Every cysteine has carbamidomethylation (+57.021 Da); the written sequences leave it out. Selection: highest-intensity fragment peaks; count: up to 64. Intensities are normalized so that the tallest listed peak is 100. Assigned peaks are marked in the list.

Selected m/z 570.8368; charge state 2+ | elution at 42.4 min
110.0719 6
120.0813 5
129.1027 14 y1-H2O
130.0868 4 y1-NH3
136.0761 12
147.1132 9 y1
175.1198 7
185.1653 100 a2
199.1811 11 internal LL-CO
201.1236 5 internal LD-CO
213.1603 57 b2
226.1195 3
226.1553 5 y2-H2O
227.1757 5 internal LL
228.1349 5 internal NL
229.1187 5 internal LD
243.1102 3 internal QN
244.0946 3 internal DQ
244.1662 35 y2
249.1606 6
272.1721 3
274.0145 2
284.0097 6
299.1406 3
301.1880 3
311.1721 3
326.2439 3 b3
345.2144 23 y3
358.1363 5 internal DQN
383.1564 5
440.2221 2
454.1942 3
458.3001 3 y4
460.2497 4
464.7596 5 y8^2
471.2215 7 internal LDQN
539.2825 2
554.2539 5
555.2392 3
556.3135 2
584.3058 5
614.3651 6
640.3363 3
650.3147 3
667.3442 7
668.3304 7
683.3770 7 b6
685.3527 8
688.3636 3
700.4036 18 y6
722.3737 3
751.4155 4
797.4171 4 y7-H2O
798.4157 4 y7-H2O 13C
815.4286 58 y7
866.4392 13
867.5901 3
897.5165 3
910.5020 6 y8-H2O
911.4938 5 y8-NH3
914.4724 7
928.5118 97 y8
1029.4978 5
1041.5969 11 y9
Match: VLLDQNLTPK (0.99)
Chemical formula: C51H89N13O16; Theoretical neutral mass: 1139.6550 Da; Explained intensity: 76%; Bonds covered: 8 of 9; Source protein: Interleukin-1 receptor-associated kinase-like 2 (IRAK2, O43187); Protein positions: 341-350; Taxon: Homo sapiens; Precursor neutral mass: 1139.659 Da

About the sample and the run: Species: Homo sapiens. Peptide fragmentation: HCD.